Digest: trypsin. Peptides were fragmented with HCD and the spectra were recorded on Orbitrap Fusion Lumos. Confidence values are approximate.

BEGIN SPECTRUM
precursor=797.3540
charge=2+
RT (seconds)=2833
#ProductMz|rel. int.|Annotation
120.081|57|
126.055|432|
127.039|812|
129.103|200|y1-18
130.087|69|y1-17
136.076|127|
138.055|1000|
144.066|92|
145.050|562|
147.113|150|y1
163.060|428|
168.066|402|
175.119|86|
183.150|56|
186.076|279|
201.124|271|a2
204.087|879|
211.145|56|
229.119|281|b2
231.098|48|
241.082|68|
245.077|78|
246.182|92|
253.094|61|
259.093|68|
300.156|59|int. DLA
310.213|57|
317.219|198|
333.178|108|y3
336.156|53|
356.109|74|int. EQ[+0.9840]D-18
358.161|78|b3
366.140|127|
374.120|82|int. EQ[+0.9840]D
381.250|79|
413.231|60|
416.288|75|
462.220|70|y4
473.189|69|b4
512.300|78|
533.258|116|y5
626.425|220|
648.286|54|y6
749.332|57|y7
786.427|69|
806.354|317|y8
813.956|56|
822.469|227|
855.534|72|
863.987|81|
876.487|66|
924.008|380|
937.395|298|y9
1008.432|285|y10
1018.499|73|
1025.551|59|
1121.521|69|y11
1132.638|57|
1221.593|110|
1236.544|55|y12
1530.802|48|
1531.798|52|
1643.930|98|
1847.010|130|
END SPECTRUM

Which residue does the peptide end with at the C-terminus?
That is lysine (K).

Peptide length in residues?
Residues: 15.

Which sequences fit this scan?
VEQ[+0.9840]DLAMGTDAEGEK
Posterior probability: 0.99